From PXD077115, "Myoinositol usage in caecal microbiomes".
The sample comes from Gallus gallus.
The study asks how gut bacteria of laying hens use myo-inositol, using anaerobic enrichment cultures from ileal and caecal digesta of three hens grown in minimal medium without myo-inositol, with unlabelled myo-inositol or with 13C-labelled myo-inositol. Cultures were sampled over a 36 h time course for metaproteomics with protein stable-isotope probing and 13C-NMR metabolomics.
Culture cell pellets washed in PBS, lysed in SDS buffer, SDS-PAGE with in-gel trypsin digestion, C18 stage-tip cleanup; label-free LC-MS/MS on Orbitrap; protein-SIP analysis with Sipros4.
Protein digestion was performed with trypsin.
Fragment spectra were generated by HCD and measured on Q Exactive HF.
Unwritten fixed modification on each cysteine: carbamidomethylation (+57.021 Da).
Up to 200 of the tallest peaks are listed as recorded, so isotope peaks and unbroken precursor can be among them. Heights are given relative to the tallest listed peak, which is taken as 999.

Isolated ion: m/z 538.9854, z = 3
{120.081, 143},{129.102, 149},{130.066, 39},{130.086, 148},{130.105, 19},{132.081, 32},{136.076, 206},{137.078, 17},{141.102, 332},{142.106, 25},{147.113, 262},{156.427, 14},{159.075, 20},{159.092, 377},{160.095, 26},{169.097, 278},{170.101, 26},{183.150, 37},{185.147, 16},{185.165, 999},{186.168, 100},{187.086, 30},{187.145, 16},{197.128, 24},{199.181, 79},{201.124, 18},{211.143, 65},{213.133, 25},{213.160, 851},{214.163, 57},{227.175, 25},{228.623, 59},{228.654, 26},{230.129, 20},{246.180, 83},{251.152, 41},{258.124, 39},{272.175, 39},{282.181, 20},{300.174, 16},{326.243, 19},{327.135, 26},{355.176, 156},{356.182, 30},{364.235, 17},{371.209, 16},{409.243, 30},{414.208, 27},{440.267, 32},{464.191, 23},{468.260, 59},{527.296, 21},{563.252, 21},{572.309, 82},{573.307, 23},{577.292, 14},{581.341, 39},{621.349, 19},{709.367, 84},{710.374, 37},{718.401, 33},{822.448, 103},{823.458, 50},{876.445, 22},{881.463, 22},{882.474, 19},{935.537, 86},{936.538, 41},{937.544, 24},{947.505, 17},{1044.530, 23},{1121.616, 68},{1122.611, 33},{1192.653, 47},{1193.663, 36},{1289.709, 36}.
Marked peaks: 147.113 = y1, 246.180 = y2, 409.243 = y3, 572.309 = y4, 709.367 = y5, 822.448 = y6, 935.537 = y7, 1121.616 = y8, 1192.653 = y9, 1289.709 = y10, 213.160 = b2, 326.243 = b3, 129.102 = y1-H2O, 130.086 = y1-NH3, 185.165 = a2, 141.102 = internal PA-CO, 169.097 = internal PA, 183.150 = internal IP-CO, 199.181 = internal LI-CO, 211.143 = internal IP, 227.175 = internal LI, 230.129 = internal AW-CO, 251.152 = internal LH, 258.124 = internal AW, 282.181 = internal IPA, 327.135 = internal YY, 355.176 = internal PAW, 364.235 = internal LLH, 371.209 = internal AWL, 464.191 = internal HYY, 468.260 = internal IPAW, 527.296 = internal LLHY, 581.341 = internal PAWLL, 718.401 = internal PAWLLH, 136.076 = Imm-Y, 159.092 = Imm-W, 130.105 = y1-H2O isotope, 137.078 = Imm-Y isotope, 142.106 = internal PA-CO isotope, 160.095 = Imm-W isotope, 170.101 = internal PA isotope, 186.168 = a2 isotope, 214.163 = b2 isotope, 356.182 = internal PAW isotope, 573.307 = y4 isotope, 710.374 = y5 isotope, 823.458 = y6 isotope, 936.538 = y7 isotope, 937.544 = y7 2nd isotope, 1122.611 = y8 isotope, 1193.663 = y9 isotope
Assignment: VLIPAWLLHYYVK - confident
Share of listed intensity explained: 88%
From protein: NADH dehydrogenase [ubiquinone] 1 beta subcomplex subunit 6 (NDUFB6, E1BT94)
Observed mass: 1613.934 Da
Residues whose order the peaks leave open: V1-L2